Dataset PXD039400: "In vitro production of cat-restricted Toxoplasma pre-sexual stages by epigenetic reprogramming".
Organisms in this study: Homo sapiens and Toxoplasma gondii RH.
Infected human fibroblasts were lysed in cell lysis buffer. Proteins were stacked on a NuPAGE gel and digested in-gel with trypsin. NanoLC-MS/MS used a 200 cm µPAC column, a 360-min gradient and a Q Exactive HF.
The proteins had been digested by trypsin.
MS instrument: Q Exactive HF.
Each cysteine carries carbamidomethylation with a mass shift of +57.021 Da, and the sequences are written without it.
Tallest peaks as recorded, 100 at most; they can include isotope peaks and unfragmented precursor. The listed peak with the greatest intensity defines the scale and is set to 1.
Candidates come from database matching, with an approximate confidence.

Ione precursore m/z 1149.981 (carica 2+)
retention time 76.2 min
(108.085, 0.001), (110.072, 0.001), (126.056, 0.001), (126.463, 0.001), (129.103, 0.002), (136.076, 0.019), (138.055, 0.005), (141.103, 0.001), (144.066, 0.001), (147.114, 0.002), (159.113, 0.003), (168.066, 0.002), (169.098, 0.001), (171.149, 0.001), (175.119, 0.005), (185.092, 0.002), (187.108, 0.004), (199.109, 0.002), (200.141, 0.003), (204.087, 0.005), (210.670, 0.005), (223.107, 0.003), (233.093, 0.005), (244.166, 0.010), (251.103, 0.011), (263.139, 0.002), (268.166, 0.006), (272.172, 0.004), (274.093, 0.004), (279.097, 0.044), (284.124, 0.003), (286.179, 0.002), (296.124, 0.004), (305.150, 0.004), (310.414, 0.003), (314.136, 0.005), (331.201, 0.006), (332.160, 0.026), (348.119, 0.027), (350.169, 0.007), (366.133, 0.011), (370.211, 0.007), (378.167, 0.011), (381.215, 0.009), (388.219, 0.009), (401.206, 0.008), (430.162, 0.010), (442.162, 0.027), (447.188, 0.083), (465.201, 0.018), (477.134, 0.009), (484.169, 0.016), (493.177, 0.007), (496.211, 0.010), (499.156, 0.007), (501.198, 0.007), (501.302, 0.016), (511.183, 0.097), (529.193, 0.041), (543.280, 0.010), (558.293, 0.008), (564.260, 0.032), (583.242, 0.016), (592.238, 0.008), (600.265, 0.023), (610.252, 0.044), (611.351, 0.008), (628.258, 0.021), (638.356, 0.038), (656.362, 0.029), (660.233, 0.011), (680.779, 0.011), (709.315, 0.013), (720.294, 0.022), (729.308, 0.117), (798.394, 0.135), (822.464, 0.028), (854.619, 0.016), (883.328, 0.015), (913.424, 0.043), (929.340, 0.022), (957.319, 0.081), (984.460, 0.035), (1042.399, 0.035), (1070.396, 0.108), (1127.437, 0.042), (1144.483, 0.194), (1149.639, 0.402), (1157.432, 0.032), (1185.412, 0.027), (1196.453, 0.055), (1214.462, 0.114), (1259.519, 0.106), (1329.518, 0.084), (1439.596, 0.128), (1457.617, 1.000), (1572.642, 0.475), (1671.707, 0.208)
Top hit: YDYSVVDPTDCADCHLGSPK (90%)
Molecular formula: C97H143N25O36S2 | Share of listed intensity explained: 68% | Bond coverage: 18 of 19 | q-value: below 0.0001 | Protein: Tsp1 domain TSP12 (Precursor),related protein (BN1205_109500, V5BDH0) | Position in protein: 1092-1111 | Measured neutral mass: 2297.947 Da | Order not shown by the fragments: Y1-D2
Labelled peaks: y1 at 147.114; y2 at 244.166; y3 at 331.201; y4 at 388.219; y5 at 501.302; y6 at 638.356; y7 at 798.394; y8 at 913.424; y9 at 984.460; y10 at 1144.483; y11 at 1259.519; y12 2+ at 680.779; y13 at 1457.617; y13 2+ at 729.308; y14 at 1572.642; y15 at 1671.707; b2 at 279.097; b3 at 442.162; b4 at 529.193; b5 at 628.258; y1-H2O at 129.103; y4-H2O at 370.211; y13-H2O at 1439.596; y13-H2O 2+ at 720.294; b4-H2O at 511.183; b5-H2O at 610.252; b6-H2O at 709.315; a2 at 251.103; a4 at 501.198; a5 at 600.265; internal-SV-CO at 159.113; internal-SV-H2O at 169.098; internal-SP at 185.092; internal-SV at 187.108; internal-PT at 199.109; internal-DPT-H2O at 296.124; internal-DPT at 314.136; internal-YSV-H2O at 332.160; internal-YSV at 350.169; internal-SVVD at 401.206; internal-DYSV at 465.201; internal-PTDCAD at 660.233; immonium H at 110.072; immonium Y at 136.076